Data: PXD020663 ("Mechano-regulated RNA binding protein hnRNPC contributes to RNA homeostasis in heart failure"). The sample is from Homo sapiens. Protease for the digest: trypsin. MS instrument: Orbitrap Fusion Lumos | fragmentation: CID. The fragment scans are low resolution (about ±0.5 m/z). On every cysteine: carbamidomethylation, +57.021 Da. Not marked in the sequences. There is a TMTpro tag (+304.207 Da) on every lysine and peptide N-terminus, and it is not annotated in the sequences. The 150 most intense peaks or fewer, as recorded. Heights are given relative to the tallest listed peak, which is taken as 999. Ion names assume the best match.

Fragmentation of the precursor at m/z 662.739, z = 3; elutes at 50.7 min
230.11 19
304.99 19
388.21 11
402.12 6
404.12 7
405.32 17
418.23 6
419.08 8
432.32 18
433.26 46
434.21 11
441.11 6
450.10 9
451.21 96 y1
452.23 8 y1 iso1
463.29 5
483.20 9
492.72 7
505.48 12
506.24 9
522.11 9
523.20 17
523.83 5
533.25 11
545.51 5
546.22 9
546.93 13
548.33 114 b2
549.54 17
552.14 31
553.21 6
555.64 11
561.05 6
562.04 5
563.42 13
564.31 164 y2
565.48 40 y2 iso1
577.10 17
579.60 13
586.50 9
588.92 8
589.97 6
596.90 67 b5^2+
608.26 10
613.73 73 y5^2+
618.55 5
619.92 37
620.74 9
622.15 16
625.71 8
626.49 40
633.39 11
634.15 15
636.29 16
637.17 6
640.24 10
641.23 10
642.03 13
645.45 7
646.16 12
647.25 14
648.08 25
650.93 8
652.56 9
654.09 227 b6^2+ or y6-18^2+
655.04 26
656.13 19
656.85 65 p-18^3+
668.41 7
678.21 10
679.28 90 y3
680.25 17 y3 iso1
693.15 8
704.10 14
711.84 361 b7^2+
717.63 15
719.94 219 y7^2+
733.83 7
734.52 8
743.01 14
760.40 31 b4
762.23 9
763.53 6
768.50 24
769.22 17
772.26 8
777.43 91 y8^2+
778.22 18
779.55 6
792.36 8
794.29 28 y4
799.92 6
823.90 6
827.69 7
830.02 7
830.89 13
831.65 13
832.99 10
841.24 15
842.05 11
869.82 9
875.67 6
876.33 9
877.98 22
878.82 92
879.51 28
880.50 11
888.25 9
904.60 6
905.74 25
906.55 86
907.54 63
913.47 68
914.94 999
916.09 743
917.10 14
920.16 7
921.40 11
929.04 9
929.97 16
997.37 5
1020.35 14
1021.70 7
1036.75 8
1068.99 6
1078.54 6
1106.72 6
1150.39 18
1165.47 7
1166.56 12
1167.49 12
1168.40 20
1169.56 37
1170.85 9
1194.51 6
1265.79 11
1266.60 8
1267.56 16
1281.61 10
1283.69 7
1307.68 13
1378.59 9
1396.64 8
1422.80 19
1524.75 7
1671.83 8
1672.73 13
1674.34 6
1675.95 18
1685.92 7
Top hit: QDLVKDDIK
Posterior probability: 99%
Modifications: only the fixed ones | Molecular formula: C70[13C]21H155N15[15N]6O26 | Matched intensity: 32% | Backbone bonds with an ion: 7 of 8 | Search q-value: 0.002 | Protein match: Pyruvate dehydrogenase protein X component, mitochondrial (PDHX, O00330)